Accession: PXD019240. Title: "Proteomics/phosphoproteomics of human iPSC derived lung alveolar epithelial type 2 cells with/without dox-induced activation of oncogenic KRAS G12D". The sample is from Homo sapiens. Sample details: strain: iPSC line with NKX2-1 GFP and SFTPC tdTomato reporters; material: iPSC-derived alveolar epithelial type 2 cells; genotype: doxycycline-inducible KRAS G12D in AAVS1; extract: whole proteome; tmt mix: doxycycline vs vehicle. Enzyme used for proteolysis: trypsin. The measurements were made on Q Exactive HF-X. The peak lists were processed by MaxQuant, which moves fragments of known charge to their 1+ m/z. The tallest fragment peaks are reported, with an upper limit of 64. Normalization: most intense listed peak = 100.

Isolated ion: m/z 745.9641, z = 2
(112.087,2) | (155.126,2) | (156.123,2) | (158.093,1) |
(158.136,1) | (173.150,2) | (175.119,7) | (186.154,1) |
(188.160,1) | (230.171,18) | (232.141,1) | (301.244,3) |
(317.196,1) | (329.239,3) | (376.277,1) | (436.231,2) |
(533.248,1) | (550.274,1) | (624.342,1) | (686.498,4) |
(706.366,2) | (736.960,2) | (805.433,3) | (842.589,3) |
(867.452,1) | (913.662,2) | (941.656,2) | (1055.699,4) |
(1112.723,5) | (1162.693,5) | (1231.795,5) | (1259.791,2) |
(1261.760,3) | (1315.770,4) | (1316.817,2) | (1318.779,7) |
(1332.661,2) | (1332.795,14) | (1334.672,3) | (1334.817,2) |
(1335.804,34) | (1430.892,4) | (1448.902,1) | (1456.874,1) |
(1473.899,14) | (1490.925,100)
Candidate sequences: {"[TMT6plex]-VK[TMT6plex]VGVNGFGR": "confident, 99%"}
Modified residues: a TMT 6/10/11-plex tag on the N-terminus and a TMT 6/10/11-plex tag on K2 | Calculated monoisotopic mass: 1489.9135 Da | Precursor mass error: +0.1 ppm | Bonds covered: 9 of 9 | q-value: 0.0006 | Protein match: Glyceraldehyde-3-phosphate dehydrogenase (GAPDH, P04406) | Measured neutral mass: 1489.914 Da
Assignments:
ion	m/z
y1	175.119
y2	232.141
y4	436.231
y5	550.274
y7	706.366
y8	805.433
y9	1162.693
b1	329.239
b2	686.498
b4	842.589
b5	941.656
b6	1055.699
b7	1112.723
b8	1259.791
b9	1316.817
y1-NH3	158.093
y5-NH3	533.248
a1	301.244
a5	913.662
a8	1231.795
p-H2O++	736.960
p	1490.925
imm. R-NH3	112.087
intact tag	230.171